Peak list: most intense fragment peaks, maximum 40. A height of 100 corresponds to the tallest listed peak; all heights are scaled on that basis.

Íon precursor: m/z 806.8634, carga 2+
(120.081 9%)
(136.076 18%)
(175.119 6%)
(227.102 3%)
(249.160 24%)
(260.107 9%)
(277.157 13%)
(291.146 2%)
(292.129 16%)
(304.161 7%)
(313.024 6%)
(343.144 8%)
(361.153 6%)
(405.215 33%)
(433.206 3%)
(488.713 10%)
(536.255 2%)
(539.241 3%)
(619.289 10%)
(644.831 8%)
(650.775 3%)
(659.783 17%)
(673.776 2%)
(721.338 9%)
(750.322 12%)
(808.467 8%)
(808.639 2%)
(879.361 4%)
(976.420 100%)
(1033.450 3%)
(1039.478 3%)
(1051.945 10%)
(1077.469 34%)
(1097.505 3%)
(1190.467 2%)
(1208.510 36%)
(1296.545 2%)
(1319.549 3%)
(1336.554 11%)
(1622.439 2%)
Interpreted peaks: {"175.119": "y1", "304.161": "y2", "433.206": "y3", "619.289": "y4", "750.322": "y5", "879.361": "y6", "976.420": "y7", "488.713": "y7(2+)", "1077.469": "y8", "539.241": "y8(2+)", "1208.510": "y9", "1336.554": "y10", "277.157": "b2", "405.215": "b3", "536.255": "b4", "1319.549": "y10-NH3", "659.783": "y10-H2O(2+)", "249.160": "a2", "227.102": "internal PE", "260.107": "internal QM", "292.129": "internal YQ", "343.144": "internal QMT-H2O", "361.153": "internal QMT", "136.076": "imm(Y)"}
Ranked matches:
- LYQMTPEMWEER (99%)
Calculated monoisotopic mass: 1611.7062 Da | Precursor error: +3.8 ppm | Cleavages seen: 10 of 11 | Protein's organism: Homo sapiens | Neutral mass: 1611.712 Da | Residues the ladder does not order: L1-Y2

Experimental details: Sample organism: Homo sapiens. Fragmentation by HCD.